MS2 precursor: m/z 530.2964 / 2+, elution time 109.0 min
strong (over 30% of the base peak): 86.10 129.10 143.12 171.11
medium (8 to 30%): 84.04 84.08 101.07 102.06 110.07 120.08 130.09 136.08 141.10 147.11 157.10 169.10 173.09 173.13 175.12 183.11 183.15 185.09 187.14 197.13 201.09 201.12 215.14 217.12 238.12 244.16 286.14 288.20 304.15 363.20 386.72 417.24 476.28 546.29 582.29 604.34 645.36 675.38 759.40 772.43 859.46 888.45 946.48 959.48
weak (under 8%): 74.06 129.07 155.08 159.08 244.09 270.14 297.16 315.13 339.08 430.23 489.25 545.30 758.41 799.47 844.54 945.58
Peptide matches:
  LSSPAQLTSR 90%
Mods: none
Formula: C44H78N14O16
Precursor error: +5.9 ppm
Matched intensity: 37%
Bond coverage: 7 of 9
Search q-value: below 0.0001
From protein: chymotrypsin (ctrl, Q66HW9)
Observed mass: 1058.578 Da
Peak annotations:
  86.10 imm(L/I)
  772.43 y7
  175.12 y1
  386.72 y7^2
  604.34 y5
  101.07 imm(Q)
  84.04 imm(Q-17)
  675.38 y6
  173.13 a2
  859.46 y8
  476.28 y4
  201.12 b2
  183.11 b2-18
  363.20 y3
  270.14 b3-18
  430.23 y8^2
  297.16 int PAQ
  74.06 imm(T)

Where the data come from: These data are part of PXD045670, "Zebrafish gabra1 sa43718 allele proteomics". This sample is of Danio rerio origin. Sample details: material: whole brain homogenate. The digestion used trypsin. The instrument in this experiment was Q Exactive.